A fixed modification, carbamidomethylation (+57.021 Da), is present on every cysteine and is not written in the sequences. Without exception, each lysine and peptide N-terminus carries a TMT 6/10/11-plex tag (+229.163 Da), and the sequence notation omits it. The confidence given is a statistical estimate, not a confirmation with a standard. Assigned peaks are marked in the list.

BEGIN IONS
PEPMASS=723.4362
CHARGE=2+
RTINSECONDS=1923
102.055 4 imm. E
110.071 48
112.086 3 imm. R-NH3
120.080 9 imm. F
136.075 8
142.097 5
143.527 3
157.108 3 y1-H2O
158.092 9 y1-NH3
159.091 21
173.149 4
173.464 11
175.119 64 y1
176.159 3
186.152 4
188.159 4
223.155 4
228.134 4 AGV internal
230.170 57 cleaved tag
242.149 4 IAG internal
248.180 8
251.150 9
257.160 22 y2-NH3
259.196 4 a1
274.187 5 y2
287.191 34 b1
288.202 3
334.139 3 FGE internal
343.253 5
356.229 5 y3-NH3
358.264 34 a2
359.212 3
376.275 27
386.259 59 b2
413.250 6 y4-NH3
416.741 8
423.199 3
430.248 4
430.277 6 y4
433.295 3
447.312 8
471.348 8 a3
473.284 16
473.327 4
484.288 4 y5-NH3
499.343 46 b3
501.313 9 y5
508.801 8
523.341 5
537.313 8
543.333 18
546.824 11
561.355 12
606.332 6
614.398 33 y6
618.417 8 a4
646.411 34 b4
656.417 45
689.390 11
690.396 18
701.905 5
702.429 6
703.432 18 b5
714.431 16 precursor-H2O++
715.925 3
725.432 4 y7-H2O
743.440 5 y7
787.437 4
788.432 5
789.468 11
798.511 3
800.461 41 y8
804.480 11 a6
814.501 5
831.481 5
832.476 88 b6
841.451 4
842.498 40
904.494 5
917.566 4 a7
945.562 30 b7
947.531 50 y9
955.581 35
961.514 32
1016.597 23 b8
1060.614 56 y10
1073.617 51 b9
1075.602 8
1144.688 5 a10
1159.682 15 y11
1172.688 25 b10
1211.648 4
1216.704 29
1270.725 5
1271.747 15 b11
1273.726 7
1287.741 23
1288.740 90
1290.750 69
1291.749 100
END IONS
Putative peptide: GVLFGEIAGVVR (99%)
Mods: only the fixed ones
Chemical formula: C64[13C]4H113N16[15N]O17
Calculated mass: 1444.8605 Da
Precursor error: -1.8 ppm
Explained intensity: 52%
Bond coverage: 11 of 11
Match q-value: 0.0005
From protein: Guanine nucleotide-exchange factor SEC12 (CTHT_0024240, G0S5B7)
Residues: 614-625

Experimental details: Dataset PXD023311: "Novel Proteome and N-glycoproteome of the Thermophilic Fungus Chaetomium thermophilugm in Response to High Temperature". The sample under study is from Thermochaetoides thermophila. Experimental condition: strain: CGMCC 3.17990; material: mycelium; medium: CCM medium; time: 3 days growth; temperature: 30, 50 and 55 °C mixed in one TMT set; fraction: 5. Digestion enzyme: trypsin. The instrument in this experiment was Q Exactive Plus; ions were fragmented by HCD.